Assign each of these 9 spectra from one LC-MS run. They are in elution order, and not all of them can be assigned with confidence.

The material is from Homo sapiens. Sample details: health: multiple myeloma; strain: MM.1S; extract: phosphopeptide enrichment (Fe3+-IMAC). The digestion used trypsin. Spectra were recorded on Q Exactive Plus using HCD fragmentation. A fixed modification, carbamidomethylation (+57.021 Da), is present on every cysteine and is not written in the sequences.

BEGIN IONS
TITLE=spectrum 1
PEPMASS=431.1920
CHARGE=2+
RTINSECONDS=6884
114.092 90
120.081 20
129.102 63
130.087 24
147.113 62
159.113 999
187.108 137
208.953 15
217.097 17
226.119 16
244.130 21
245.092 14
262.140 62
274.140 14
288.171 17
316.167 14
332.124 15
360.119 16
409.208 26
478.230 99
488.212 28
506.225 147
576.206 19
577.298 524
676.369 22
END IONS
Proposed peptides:
1) SVVS(+79.97)FDK - 0.99
Intensity explained: 84%
Bonds covered: 5 of 6
Source protein: Scaffold attachment factor B1 (SAFB, Q15424)
Matched peaks:
mz,ion
120.081,Imm-F
129.102,y1-H2O
130.087,y1-NH3
147.113,y1
159.113,a2
187.108,b2
244.130,y2-H2O
262.140,y2
409.208,y3
478.230,y4-H3PO4
576.206,y4
577.298,y5-H3PO4
676.369,y6-H3PO4

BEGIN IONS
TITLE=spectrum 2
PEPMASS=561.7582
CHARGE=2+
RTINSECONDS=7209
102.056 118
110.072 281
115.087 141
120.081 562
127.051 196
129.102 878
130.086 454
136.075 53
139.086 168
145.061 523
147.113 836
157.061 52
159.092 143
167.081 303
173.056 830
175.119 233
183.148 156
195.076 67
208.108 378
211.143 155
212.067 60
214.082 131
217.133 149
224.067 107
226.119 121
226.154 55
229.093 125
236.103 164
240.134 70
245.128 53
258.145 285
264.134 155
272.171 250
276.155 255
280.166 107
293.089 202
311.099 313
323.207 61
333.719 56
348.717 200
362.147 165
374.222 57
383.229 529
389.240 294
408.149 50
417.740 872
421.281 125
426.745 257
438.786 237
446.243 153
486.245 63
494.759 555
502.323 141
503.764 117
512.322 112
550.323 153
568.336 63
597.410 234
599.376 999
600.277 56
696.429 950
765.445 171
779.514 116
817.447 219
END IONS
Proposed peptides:
1) DGSS(+79.97)PPLLEK - 0.98
Intensity explained: 51%
Bonds covered: 7 of 9
Source protein: BCL-6 corepressor (BCOR, Q6W2J9)
Matched peaks:
mz,ion
102.056,Imm-E
129.102,y1-H2O
130.086,y1-NH3
145.061,a2
147.113,y1
173.056,b2
183.148,int. PL-CO
211.143,int. PL
258.145,y2-H2O
276.155,y2
348.717,y6^2
383.229,y7-H3PO4^2
389.240,y3
421.281,int. PPLL
426.745,y8-H3PO4^2
502.323,y4
550.323,int. PPLLE
599.376,y5
696.429,y6
765.445,y7-H3PO4

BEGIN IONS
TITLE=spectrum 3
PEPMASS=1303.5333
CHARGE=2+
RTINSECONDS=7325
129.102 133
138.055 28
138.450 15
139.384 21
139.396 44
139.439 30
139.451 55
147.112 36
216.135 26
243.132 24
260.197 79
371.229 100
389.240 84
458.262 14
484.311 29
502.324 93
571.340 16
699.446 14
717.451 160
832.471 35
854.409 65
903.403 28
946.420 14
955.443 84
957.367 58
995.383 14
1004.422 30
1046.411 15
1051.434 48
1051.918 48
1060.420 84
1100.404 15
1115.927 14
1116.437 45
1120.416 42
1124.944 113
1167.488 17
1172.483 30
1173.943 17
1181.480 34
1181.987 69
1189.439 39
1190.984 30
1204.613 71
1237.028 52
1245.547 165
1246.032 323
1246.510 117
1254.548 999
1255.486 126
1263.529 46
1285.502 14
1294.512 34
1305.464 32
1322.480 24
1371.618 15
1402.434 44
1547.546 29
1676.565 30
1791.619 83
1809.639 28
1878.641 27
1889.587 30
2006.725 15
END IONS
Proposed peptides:
1) (-17.03)-QNGSNDSDRYS(+79.97)DNEEDSKIELK - 0.99
Intensity explained: 67%
Bonds covered: 12 of 21
Source protein: Lamina-associated polypeptide 2, isoforms beta/gamma (TMPO, P42167)
Matched peaks:
mz,ion
129.102,y1-H2O
147.112,y1
216.135,int. SK
243.132,int. IE
260.197,y2
371.229,y3-H2O
389.240,y3
458.262,int. SKIE
484.311,y4-H2O
502.324,y4
699.446,y6-H2O
717.451,y6
832.471,y7
854.409,y14-H3PO4^2
903.403,y14^2
955.443,y16-H3PO4^2
957.367,b9
1004.422,y16^2
1060.420,b19-H3PO4^2
1100.404,b19-H2O^2
1120.416,b10
1124.944,b20-H3PO4^2
1173.943,b20^2
1181.480,b21-H3PO4^2
1181.987,y20-H2O^2
1189.439,b11-H3PO4
1190.984,y20^2
1204.613,y10
1254.548,p-H3PO4^2
1294.512,p-H2O^2
1402.434,b12
1547.546,b14-H3PO4
1791.619,b16-H3PO4
1878.641,b17-H3PO4
1889.587,b16
2006.725,b18-H3PO4

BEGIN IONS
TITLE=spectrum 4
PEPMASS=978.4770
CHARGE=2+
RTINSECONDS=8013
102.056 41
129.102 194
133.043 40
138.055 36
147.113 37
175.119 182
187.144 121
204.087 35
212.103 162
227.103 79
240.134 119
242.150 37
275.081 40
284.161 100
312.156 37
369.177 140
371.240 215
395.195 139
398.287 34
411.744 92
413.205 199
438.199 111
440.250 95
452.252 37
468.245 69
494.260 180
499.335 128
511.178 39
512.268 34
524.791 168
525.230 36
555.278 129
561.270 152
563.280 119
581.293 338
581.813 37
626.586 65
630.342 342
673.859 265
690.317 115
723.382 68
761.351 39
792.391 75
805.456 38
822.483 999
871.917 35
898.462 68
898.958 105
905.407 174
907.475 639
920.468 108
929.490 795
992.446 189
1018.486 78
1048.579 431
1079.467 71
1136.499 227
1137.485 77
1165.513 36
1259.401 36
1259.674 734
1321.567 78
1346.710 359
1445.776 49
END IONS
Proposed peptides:
1) TS(+79.97)LEVSPNPEPPEKPVR - 0.55
2) T(+79.97)SLEVSPNPEPPEKPVR - 0.45
These differ only in where the modification sits.
Source protein: Bridging integrator 2 (BIN2, Q9UBW5)
Matched peaks, assuming the first:
mz,ion
102.056,Imm-E
175.119,y1
212.103,int. PN
227.103,int. PE
284.161,b3-H3PO4
371.240,y3
413.205,b4-H3PO4
438.199,int. PNPE
452.252,int. PPEK
499.335,y4
511.178,b4
512.268,b5-H3PO4
524.791,y9^2
581.813,y10^2
630.342,y11^2
673.859,y12^2
805.456,y7-NH3
822.483,y7
929.490,p-H3PO4^2
1048.579,y9
1259.674,y11
1346.710,y12
1445.776,y13

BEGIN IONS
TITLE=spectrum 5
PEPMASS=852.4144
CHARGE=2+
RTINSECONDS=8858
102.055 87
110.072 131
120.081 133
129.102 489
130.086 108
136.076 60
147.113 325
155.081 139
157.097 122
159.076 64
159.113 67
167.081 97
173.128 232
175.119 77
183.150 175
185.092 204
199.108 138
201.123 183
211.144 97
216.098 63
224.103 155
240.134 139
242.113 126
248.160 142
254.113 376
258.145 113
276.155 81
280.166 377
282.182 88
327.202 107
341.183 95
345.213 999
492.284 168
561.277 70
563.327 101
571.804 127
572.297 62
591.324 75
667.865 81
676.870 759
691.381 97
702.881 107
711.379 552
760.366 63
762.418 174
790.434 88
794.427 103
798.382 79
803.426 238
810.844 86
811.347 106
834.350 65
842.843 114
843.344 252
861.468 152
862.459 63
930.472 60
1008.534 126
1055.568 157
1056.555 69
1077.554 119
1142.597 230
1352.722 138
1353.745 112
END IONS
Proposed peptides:
1) SPS(+79.97)PLSGHVAQAFPTK - 0.99
Intensity explained: 73%
Bonds covered: 12 of 15
Source protein: Microtubule-associated serine/threonine-protein kinase 2 (MAST2, Q6P0Q8)
Matched peaks:
mz,ion
110.072,Imm-H
120.081,Imm-F
129.102,y1-H2O
130.086,y1-NH3
147.113,y1
157.097,a2
167.081,b2-H2O
173.128,int. LS-CO
183.150,int. PL-CO
185.092,b2
199.108,int. PT
201.123,int. LS
211.144,int. PL
240.134,int. LSG-H2O
248.160,y2
254.113,b3-H3PO4
258.145,int. LSG
327.202,y3-H2O
345.213,y3
492.284,y4
563.327,y5
571.804,y11^2
591.324,int. PLSGHV
667.865,y13-H2O^2
676.870,y13^2
691.381,y6
711.379,y14-H3PO4^2
760.366,y14^2
762.418,y7
803.426,p-H3PO4^2
843.344,b8
861.468,y8
1055.568,y10
1142.597,y11
1352.722,y13

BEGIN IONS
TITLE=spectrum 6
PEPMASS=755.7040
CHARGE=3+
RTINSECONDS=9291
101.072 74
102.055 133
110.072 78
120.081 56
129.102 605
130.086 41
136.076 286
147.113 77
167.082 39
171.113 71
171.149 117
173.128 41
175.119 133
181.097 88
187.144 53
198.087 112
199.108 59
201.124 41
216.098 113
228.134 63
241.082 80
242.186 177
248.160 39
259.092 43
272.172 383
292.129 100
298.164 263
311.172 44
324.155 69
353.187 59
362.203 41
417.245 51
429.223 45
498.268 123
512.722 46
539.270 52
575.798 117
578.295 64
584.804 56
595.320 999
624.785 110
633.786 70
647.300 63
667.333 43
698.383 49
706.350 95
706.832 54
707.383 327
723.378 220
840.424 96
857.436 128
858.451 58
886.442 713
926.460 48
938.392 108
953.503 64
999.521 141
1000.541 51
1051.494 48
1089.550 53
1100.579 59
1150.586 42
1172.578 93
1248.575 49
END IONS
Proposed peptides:
1) IKASQS(+79.97)AGDINTIYQPPEPR - 0.55
2) IKAS(+79.97)QSAGDINTIYQPPEPR - 0.45
These differ only in where the modification sits.
Source protein: Mitogen-activated protein kinase kinase kinase 3 (MAP3K3, Q99759)
Matched peaks, assuming the first:
mz,ion
101.072,Imm-Q
102.055,Imm-E
136.076,Imm-Y
175.119,y1
198.087,int. SQ-H2O
216.098,int. SQ
228.134,int. IN
242.186,b2
272.172,y2
292.129,int. YQ
298.164,y5^2
324.155,int. PPE
353.187,y6-H2O^2
498.268,y4
578.295,y5-NH3
584.804,b12-H3PO4^2
595.320,y5
624.785,b12-H2O^2
633.786,b12^2
706.350,y6-NH3
723.378,y6
840.424,b9-H3PO4
886.442,y7
938.392,b9
953.503,b10-H3PO4
999.521,y8
1100.579,y9

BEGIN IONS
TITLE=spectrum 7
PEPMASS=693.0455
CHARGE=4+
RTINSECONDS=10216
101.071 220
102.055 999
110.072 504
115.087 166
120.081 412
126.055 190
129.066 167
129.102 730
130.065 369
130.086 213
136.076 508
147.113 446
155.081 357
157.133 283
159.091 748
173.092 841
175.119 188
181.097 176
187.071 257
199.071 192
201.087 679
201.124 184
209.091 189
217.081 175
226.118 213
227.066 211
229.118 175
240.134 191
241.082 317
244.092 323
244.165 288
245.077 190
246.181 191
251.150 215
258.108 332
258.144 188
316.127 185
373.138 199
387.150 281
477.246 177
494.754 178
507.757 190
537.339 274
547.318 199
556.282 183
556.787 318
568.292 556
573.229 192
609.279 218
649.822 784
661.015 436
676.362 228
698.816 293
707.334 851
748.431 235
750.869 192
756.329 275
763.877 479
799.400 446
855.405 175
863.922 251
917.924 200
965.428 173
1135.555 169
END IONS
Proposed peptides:
1) AEGEWEDQEALDYFS(+79.97)DKESGKQK - 0.99
Intensity explained: 66%
Bonds covered: 9 of 22
Source protein: Bcl-2-associated transcription factor 1 (BCLAF1, Q9NYF8)
Matched peaks:
mz,ion
101.071,Imm-Q
102.055,Imm-E
120.081,Imm-F
129.102,y1-H2O
130.086,y1-NH3
136.076,Imm-Y
147.113,y1
159.091,Imm-W
173.092,a2
187.071,int. EG
199.071,int. ES-H2O
201.087,b2
201.124,int. LD-CO
217.081,int. ES
227.066,int. ED-H2O
229.118,int. LD
244.092,int. DQ
245.077,int. ED
258.108,b3
258.144,y2-NH3
316.127,int. EW
373.138,int. EDQ
387.150,b4
494.754,y9-H3PO4^2
547.318,y5
568.292,y10-H3PO4^2
573.229,b5
649.822,y11-H3PO4^2
676.362,y6
698.816,y11^2
707.334,y12-H3PO4^2
756.329,y12^2
763.877,y13-H3PO4^2
799.400,y14-H3PO4^2
863.922,y15-H3PO4^2

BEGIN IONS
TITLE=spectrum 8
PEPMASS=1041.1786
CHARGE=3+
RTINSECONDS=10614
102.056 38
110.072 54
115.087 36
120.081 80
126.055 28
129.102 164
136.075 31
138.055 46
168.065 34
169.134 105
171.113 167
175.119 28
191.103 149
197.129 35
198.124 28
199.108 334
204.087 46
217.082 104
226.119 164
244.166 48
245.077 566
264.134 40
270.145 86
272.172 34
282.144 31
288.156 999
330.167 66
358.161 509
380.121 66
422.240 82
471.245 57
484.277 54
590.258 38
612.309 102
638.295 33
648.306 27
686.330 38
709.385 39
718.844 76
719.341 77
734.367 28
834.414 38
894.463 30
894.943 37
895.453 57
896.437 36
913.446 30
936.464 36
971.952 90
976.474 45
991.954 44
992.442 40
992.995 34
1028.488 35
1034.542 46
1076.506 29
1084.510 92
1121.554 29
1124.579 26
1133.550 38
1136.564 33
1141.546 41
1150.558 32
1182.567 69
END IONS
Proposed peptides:
1) DEILPTT(+79.97)PISEQKGGKPEPPAM(+15.99)PQPVPTA - 0.55
2) DEILPT(+79.97)TPISEQKGGKPEPPAM(+15.99)PQPVPTA - 0.20
3) DEILPTTPIS(+79.97)EQKGGKPEPPAM(+15.99)PQPVPTA - 0.15
These differ only in where the modification sits.
Source protein: Small ribosomal subunit protein uS3 (RPS3, P23396)
Matched peaks, assuming the first:
mz,ion
102.056,Imm-E
169.134,int. PV-CO
171.113,int. PT-CO
191.103,y2
197.129,int. PV
198.124,int. PQ-CO
199.108,int. PT
217.082,a2
226.119,int. PQ
245.077,b2
270.145,y3-H2O
288.156,y3
330.167,a3
358.161,b3
380.121,int. PTT(+79.97)
422.240,int. PQPV
471.245,b4
484.277,y5
590.258,int. PTT(+79.97)PI
638.295,int. PPAM(+15.99)PQ
709.385,y7
936.464,b17^2
1133.550,b21^2

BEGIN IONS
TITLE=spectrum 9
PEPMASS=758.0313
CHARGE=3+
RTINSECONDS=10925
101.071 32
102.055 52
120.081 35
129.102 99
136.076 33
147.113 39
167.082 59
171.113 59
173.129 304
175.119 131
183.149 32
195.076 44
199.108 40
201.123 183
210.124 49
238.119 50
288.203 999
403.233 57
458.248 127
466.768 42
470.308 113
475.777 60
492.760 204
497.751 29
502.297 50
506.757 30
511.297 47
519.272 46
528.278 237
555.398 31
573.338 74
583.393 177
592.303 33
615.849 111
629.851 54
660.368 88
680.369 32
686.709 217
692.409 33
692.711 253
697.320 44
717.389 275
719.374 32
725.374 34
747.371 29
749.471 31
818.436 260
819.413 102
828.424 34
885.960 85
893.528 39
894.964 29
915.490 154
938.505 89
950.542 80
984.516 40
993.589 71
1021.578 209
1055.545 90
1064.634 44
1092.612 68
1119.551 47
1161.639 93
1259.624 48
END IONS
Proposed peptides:
1) TVIRLPS(+79.97)GSGAAS(+79.97)PTGSAVDIR - 0.55
2) TVIRLPSGS(+79.97)GAAS(+79.97)PTGSAVDIR - 0.45
These differ only in where the modification sits.
Source protein: Neuroblast differentiation-associated protein AHNAK (AHNAK, Q09666)
Matched peaks, assuming the first:
mz,ion
171.113,int. AV
173.129,a2
175.119,y1
199.108,int. PT
201.123,b2
288.203,y2
403.233,y3
458.248,y9^2
470.308,b4
475.777,b10-H3PO4^2
492.760,y10-H3PO4^2
502.297,y4
511.297,b11-H3PO4^2
528.278,y11-H3PO4^2
555.398,a5
573.338,y5
583.393,b5
592.303,y13-H3PO4^2
660.368,y6
717.389,y7
725.374,p-H3PO4^3
749.471,b7-H3PO4
818.436,y8
893.528,b9-H3PO4
915.490,y9
950.542,b10-H3PO4
984.516,y10-H3PO4
1021.578,b11-H3PO4
1055.545,y11-H3PO4
1092.612,b12-H3PO4
1119.551,b11
1259.624,b13-H3PO4